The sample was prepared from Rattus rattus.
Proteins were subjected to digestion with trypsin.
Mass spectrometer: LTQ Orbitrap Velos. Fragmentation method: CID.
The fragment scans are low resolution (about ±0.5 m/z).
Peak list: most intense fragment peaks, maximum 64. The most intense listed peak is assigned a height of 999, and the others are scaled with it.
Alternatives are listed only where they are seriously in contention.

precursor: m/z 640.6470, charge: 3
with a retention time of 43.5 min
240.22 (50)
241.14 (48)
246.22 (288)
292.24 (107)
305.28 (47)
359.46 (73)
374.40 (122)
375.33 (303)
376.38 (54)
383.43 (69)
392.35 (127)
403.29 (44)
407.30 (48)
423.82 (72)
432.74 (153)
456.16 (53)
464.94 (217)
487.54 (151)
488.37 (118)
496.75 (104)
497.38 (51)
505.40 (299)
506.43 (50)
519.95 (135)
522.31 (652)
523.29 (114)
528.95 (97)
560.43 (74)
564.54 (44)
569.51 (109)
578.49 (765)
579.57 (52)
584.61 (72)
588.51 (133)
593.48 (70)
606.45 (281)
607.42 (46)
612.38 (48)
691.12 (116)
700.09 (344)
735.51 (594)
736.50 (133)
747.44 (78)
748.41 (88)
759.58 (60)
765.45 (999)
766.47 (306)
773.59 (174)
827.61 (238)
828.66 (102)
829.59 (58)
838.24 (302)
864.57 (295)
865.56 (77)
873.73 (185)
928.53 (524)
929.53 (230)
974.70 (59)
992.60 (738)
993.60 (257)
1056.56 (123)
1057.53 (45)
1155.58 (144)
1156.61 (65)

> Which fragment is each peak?
y2 +AR = 246.22; y3 +E = 375.33; y4 +F = 522.31; y6 +QD = 765.45; y6++ = 383.43; y7 +Y = 928.53; y7++ = 464.94; y8 +Q = 1056.56; y8++ = 528.95; y9++ +E = 593.48; b1 +[iTRAQ8plex]-S = 392.35; b2 +L = 505.40; b3 +T = 606.45; b4 +E = 735.51; b5 +E = 864.57; b6 +Q = 992.60; b6++ = 496.75; b7 +Y = 1155.58; b9++ +QD = 700.09; b10++ +F = 773.59; b11++ +E = 838.24; b12++ +A = 873.73; y6-H2O = 747.44; y6-NH3 = 748.41; y6-H2O++ = 374.40; y8-H2O++ = 519.95; b3-H2O = 588.51; b7-H2O++ = 569.51; b9-H2O++ = 691.12; a3 or b7++ = 578.49; y3 isotope = 376.38; b2 isotope = 506.43; y4 isotope = 523.29; b3 isotope = 607.42; b4 isotope = 736.50; y6 isotope = 766.47; b5 isotope = 865.56; y7 isotope = 929.53; b6 isotope = 993.60; y8 isotope = 1057.53; b7 isotope = 1156.61

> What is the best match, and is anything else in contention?
[iTRAQ8plex]-SLTEEQYQDFEAR
Match confidence: 99%